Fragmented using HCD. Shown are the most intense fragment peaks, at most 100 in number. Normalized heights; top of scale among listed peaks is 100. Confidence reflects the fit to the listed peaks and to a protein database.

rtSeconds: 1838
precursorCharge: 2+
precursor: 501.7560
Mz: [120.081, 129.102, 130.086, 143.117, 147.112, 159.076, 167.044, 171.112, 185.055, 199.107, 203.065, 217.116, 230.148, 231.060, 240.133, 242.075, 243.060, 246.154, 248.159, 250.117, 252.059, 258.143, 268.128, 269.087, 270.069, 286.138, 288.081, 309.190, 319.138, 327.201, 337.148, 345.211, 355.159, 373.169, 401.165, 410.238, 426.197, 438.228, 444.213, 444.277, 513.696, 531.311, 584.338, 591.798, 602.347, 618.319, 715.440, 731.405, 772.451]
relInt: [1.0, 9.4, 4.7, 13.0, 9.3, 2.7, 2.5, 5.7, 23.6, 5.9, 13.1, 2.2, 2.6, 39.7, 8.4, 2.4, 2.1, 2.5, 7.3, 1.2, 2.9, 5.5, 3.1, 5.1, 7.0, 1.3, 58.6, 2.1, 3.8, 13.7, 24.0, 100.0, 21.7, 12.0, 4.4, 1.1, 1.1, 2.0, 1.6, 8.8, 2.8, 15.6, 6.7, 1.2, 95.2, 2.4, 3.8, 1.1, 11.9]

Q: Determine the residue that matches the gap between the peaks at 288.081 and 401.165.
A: Gap 113.084: leucine or isoleucine (L/I), residue mass 113.084.

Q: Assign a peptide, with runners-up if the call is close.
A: DDGIASVPTK - very strong

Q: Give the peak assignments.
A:
| m/z | ion |
|---|---|
| 147.112 | y1 |
| 248.159 | y2 |
| 345.211 | y3 |
| 444.277 | y4 |
| 531.311 | y5 |
| 602.347 | y6 |
| 772.451 | y8 |
| 231.060 | b2 |
| 288.081 | b3 |
| 401.165 | b4 |
| 129.102 | y1-H2O |
| 130.086 | y1-NH3 |
| 230.148 | y2-H2O |
| 327.201 | y3-H2O |
| 584.338 | y6-H2O |
| 270.069 | b3-H2O |
| 203.065 | a2 |
| 373.169 | a4 |
| 143.117 | internal-GI-CO |
| 159.076 | internal-AS |
| 171.112 | internal-GI |
| 199.107 | internal-PT |
| 240.133 | internal-ASV-H2O |
| 258.143 | internal-ASV |
| 286.138 | internal-DGI |

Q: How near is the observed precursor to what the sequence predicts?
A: Theory gives m/z 501.7587; the error is then -5.5 ppm.